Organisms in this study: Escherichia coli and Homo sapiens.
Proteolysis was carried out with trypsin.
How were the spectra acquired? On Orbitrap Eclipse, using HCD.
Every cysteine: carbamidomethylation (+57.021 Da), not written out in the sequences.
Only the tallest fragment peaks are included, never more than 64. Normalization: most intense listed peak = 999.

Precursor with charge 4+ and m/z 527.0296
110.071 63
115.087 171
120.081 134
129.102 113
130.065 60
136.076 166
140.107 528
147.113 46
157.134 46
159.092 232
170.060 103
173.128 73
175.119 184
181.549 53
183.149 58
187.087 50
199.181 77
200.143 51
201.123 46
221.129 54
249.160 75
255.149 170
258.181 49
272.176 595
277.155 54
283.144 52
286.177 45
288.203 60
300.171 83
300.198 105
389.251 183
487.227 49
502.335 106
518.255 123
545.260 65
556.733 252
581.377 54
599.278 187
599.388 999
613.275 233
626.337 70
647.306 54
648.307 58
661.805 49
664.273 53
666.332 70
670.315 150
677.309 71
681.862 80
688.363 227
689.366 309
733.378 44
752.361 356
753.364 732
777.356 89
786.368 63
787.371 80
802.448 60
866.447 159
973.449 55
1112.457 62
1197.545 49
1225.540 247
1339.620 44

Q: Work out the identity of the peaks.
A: {"175.12": "y1+ +R", "288.20": "y2+ +L", "389.25": "y3+ +T", "502.34": "y4+ +L", "599.39": "y5+ +P", "300.20": "y5++", "1112.46": "b9+", "556.73": "b9++", "1225.54": "b10+ +L", "613.28": "b10++", "661.81": "b11++ +P", "581.38": "y5-H2O+", "1197.55": "a10+", "110.07": "immonium H", "136.08": "immonium Y"}

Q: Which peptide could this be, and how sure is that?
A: YTCHVQHEGLPK[Propionyl]PLTLR
Confidence: 90%

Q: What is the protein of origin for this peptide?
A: HLA class I histocompatibility antigen, A alpha chain (HLA-A, P04439, Homo sapiens), residues 281 to 297 (other genes whose proteins hold it: 1).

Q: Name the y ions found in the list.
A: y1, y2, y3, y4 and y5.

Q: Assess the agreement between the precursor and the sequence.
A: Error in ppm: +0.2 (calculated m/z 527.0295).

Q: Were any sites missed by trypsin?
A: It has none.